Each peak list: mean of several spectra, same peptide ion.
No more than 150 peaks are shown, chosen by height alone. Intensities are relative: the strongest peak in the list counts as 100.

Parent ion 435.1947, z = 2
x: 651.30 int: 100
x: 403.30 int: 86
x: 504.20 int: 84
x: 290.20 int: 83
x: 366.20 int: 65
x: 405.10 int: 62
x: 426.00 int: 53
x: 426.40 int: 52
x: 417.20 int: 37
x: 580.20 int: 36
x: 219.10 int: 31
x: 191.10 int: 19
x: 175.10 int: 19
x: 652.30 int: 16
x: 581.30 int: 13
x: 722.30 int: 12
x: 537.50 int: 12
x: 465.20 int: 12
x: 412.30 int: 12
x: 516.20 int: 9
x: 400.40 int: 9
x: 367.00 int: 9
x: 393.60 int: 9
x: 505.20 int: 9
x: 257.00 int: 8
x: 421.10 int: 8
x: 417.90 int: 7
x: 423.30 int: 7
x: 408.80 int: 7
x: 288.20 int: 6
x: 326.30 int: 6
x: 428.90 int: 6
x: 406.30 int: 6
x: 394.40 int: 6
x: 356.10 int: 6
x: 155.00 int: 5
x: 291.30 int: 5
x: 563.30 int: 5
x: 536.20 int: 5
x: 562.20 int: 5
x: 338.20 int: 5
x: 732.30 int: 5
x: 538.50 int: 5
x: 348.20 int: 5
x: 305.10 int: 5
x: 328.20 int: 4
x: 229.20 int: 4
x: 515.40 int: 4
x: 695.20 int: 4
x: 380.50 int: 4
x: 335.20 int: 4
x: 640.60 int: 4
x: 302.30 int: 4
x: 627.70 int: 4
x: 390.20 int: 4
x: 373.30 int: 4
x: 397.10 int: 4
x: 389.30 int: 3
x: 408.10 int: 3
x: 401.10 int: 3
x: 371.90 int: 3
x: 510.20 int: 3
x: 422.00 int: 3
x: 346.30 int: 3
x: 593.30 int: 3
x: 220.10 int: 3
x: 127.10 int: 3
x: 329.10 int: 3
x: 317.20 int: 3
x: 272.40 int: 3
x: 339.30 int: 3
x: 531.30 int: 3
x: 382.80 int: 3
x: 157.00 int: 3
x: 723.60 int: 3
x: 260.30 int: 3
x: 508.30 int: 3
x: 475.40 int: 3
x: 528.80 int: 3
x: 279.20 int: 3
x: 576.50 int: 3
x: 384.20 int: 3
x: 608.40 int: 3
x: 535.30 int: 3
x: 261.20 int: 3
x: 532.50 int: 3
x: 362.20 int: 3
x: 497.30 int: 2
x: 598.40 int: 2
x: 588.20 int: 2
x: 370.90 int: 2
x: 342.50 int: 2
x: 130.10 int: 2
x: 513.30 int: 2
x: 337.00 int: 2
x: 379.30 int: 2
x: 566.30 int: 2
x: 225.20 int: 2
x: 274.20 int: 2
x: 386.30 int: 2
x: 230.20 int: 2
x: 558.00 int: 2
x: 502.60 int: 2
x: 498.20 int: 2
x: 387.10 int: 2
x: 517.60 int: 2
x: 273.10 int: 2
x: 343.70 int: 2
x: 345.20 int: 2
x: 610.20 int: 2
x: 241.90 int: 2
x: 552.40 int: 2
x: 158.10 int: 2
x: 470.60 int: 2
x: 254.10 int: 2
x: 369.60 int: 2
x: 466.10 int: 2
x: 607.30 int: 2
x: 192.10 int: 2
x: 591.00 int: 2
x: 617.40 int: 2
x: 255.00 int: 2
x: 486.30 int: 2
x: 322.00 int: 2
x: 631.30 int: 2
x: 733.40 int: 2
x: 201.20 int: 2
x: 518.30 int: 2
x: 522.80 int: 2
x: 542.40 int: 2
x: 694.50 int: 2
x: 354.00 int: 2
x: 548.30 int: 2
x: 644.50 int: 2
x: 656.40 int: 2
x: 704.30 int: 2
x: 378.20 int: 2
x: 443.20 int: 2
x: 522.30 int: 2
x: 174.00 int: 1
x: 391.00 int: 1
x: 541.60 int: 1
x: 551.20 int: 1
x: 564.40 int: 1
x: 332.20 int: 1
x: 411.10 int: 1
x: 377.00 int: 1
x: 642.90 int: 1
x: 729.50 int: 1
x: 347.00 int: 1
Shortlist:
1. M[Oxidation]AFVDDR, very high, 99%
Mods: oxidation on M1; Elemental formula: C36H56N10O13S; Matched intensity: 51%; Taxon: Schizosaccharomyces pombe
Peak identities: 175.10 = y1, 290.20 = y2, 405.10 = y3, 504.20 = y4, 651.30 = y5, 722.30 = y6, 219.10 = b2, 366.20 = b3, 465.20 = b4, 580.20 = b5, 695.20 = b6, 562.20 = b5-H2O, 191.10 = a2, 426.00 = precursor-H2O²⁺, 406.30 = y3 iso1, 466.10 = b4 iso1, 505.20 = y4 iso1, 581.30 = b5 iso1, 652.30 = y5 iso1

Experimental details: Source species: Schizosaccharomyces pombe. The method of fragmentation was CID. Fragment masses are of low resolution, good to about 0.5 m/z.